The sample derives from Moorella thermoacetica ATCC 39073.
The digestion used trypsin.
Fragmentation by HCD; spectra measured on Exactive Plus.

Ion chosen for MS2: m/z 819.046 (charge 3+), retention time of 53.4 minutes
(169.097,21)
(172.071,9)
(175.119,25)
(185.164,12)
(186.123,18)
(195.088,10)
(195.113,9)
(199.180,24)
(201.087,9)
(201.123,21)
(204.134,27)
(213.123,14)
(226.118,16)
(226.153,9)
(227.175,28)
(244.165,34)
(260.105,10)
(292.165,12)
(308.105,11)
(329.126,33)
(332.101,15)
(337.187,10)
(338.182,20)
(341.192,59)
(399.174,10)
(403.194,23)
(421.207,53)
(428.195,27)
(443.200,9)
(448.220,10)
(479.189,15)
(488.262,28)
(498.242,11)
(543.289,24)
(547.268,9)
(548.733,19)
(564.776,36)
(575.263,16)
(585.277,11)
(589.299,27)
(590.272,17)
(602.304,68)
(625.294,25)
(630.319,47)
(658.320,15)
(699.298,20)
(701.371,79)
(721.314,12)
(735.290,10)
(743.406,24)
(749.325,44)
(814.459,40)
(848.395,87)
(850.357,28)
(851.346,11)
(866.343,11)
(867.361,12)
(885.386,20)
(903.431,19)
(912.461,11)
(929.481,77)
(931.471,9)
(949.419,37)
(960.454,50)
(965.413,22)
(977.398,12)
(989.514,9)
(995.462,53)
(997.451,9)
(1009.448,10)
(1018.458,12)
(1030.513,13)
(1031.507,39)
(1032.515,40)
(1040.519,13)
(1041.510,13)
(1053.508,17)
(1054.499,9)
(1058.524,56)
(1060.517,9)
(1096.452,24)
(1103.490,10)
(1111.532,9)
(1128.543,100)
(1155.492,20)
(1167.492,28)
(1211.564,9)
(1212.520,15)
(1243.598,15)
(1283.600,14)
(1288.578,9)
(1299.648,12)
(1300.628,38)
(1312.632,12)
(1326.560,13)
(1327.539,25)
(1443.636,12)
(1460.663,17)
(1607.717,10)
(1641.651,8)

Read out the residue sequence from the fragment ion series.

The precursor sits at m/z 819.046 with charge 3+, so the neutral mass is 2454.116 Da.

y-ion series, C-terminus onward, starting at 19.018 (water plus a proton):
y2 204.134: +185.116 = maybe G + K; order not shown
y3 341.192: +137.058 = H
y4 488.262: +147.070 = F
y5 602.304: +114.042 = N
y6 701.371: +99.067 = V
y7 814.459: +113.088 = L/I
y8 929.481: +115.022 = D
y9 1058.524: +129.043 = E
y11 1243.598: +185.074 = maybe A + N, or G + Q; order not shown
y12 1300.628: +57.030 = G
y13 1460.663: +160.035 = C(+57.02)
y14 1607.717: +147.054 = F
MH+ - last y ion: 847.41 = a stretch that the mass alone does not identify

b series, N-terminal end first, starting from the mass of a proton (1.007):
b2 292.165: +291.158 = maybe K + Y; order not shown
b3 421.207: +129.042 = E
b5 589.299: +168.092 = maybe A + P; order not shown
b6 749.325: +160.026 = C(+57.02)
b7 848.395: +99.070 = V
b8 995.462: +147.067 = F
b9 1155.492: +160.030 = C(+57.02)
b10 1212.520: +57.028 = G
b11 1326.560: +114.040 = N
b 1641.651: +315.091 = a stretch that the mass alone does not identify

Joining the ladders at b 1326.560 and y 1058.524: 71.05 = A

Result: [291.158 Da]E[168.092 Da]C[Carbamidomethyl]VFC[Carbamidomethyl]GNAEDLVNFH[185.116 Da], incomplete where a mass is shown. Read L as L or I.

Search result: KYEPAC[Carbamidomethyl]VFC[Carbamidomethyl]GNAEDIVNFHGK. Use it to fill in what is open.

291.158 = KY (calculated 291.158)
168.092 = PA (calculated 168.090)
185.116 = GK (calculated 185.116)
Total: 2454.110 Da calculated, 2454.116 Da from the precursor.

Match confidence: very high, 99%
Marked peaks: int(PA) at 169.097 | int(GN) at 172.071 | y2-18 at 186.123 | int(HG) at 195.088 | int(AE) at 201.087 | y2 at 204.134 | int(C[Carbamidomethyl]V) at 260.105 | b2 at 292.165 | int(FC[Carbamidomethyl]) at 308.105 | int(PAC[Carbamidomethyl]) at 329.126 | int(C[Carbamidomethyl]GN) at 332.101 | y3 at 341.192 | int(NFH) at 399.174 | b3-18 at 403.194 | b3 at 421.207 | int(PAC[Carbamidomethyl]V) at 428.195 | y4 at 488.262 | b8(2+) at 498.242 | int(PAC[Carbamidomethyl]VF) at 575.263 | y5-17 at 585.277 | b5 at 589.299 | y5 at 602.304 | b12(2+) at 699.298 | y6 at 701.371 | int(PAC[Carbamidomethyl]VFC[Carbamidomethyl]) at 735.290 | b6 at 749.325 | y7 at 814.459 | b7 at 848.395 | y8-17 at 912.461 | y8 at 929.481 | b8 at 995.462 | y18-17(2+) at 1009.448 | y9-18 at 1040.519 | y9-17 at 1041.510 | y9 at 1058.524 | b9 at 1155.492 | b10 at 1212.520 | y11 at 1243.598 | y12-17 at 1283.600 | y12 at 1300.628 | b11 at 1326.560 | y13-17 at 1443.636 | y13 at 1460.663 | y14 at 1607.717 | b14 at 1641.651
Probably mixed in: ASFHFMEVM[Oxidation]AC[Carbamidomethyl]PAGC[Carbamidomethyl]LSGGGQPK (3+), giving y2 at 244.165 | b4 at 443.200 | y6 at 543.289 | b5 at 590.272 | y7 at 630.319 | b6 at 721.314 | y8 at 743.406 | b7 at 850.357 | y9 at 903.431 | b8 at 949.419 | y10 at 960.454 | b9 at 1096.452 | y12 at 1128.543 | b10 at 1167.492 | y13 at 1288.578